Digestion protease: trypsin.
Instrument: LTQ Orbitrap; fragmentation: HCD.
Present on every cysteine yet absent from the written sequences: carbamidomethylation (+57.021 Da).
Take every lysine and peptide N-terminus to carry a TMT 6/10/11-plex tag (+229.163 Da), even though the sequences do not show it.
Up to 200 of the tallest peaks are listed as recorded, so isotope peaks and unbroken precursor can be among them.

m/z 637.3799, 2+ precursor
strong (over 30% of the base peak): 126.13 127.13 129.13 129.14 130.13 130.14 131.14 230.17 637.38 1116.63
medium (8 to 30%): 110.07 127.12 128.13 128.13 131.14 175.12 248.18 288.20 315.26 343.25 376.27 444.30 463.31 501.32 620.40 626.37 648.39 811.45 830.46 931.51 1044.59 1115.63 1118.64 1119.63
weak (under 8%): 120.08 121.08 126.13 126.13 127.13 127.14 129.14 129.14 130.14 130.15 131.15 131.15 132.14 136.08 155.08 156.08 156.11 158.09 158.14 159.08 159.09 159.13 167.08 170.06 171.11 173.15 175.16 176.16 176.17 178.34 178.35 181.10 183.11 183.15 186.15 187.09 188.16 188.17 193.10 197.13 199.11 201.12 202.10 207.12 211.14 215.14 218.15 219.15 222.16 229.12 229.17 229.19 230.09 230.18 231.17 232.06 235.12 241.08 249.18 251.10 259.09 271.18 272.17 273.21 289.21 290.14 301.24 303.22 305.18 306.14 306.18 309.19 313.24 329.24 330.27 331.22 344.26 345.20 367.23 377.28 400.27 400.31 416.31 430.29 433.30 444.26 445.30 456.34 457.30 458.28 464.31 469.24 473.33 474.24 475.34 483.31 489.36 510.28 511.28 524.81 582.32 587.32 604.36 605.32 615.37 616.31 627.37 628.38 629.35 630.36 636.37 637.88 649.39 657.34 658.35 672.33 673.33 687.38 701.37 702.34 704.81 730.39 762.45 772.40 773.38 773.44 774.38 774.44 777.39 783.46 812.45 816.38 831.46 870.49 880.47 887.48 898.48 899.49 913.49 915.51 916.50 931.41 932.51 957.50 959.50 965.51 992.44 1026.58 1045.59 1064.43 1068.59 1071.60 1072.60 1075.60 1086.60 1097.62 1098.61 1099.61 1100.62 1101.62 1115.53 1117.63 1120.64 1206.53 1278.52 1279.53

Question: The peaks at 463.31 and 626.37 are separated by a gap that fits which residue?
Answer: The gap is 163.06, which matches tyrosine (Y), residue mass 163.06.

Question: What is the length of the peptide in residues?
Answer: 7 residues in total.

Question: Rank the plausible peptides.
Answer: LTGFYSK (99%)

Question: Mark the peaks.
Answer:
y1: 376.27
y2: 463.31
y3: 626.37
y4: 773.44
y5: 830.46
y6: 931.51
b1: 343.25
b2: 444.30
b3: 501.32
b4: 648.39
b5: 811.45
b6: 898.48
y2-H2O: 445.30
y6-H2O: 913.49
b3-H2O: 483.31
b6-H2O: 880.47
a1: 315.26
a2: 416.31
a3: 473.33
a4: 620.40
a5: 783.46
a6: 870.49
p-H2O^2+: 628.38
p^2+: 637.38
int(TGF): 306.14
F immonium: 120.08
Y immonium: 136.08
whole tag: 230.17
tag reporter: 126.13
tag reporter: 126.13
tag reporter: 126.13
tag reporter: 127.12
tag reporter: 127.13
tag reporter: 127.13
tag reporter: 127.14
tag reporter: 128.13
tag reporter: 128.13
tag reporter: 129.13
tag reporter: 129.14
tag reporter: 129.14
tag reporter: 129.14
tag reporter: 130.13
tag reporter: 130.14
tag reporter: 130.14
tag reporter: 130.15
tag reporter: 131.14
tag reporter: 131.14
tag reporter: 131.15
tag reporter: 131.15
F immonium iso1: 121.08
whole tag iso1: 231.17
b1 iso1: 344.26
y1 iso1: 377.28
y2 iso1: 464.31
y3 iso1: 627.37
p^2+ iso1: 637.88
b4 iso1: 649.39
y4 iso1: 774.44
b5 iso1: 812.45
y5 iso1: 831.46
b6 iso1: 899.49
y6 iso1: 932.51